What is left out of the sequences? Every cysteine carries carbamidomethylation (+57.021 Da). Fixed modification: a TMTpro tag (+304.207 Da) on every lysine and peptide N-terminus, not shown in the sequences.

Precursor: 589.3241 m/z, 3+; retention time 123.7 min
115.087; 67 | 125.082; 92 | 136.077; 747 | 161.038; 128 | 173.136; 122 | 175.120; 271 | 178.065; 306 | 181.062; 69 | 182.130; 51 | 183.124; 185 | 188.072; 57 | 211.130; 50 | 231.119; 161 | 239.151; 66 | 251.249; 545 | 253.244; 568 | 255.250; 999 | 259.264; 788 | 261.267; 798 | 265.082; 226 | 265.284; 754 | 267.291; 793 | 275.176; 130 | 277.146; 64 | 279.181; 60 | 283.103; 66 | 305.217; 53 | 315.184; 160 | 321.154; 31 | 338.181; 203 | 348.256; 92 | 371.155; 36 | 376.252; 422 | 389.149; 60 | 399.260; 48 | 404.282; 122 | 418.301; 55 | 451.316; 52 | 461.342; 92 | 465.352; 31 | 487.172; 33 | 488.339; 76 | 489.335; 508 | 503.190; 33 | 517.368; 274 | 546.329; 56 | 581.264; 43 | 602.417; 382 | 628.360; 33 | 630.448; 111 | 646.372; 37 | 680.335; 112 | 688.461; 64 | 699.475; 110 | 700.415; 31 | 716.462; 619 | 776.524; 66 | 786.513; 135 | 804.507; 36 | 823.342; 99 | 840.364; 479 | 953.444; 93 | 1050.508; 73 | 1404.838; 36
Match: AILNPLCQVDYR
Confidence: almost certain, 99%
Calculated monoisotopic mass: 1764.9517 Da; Mass error: -0.7 ppm; Matched intensity: 32%; Bonds covered: 9 of 11; Organism: Cricetulus griseus; Order taken from the database: Q8-D10
What each peak is:
136.08,immonium Y
716.46,b4
489.34,b2
840.36,y6
376.25,b1
602.42,b3
175.12,y1
338.18,y2
680.34,y5
823.34,y6-NH3
953.44,y7
348.26,a1
461.34,a2
1050.51,y8
503.19,internal CQVD
321.15,y2-NH3

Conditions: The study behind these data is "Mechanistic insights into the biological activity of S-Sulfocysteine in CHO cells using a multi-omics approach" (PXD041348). The sample analysed here came from Cricetulus griseus. The sample: run type: fraction series; strain: CHO-K1 GS; material: cells; extract: tryptic peptides, high pH reversed-phase fraction; fraction: fraction 3. Enzyme: trypsin. Tandem mass spectra were obtained on timsTOF Pro.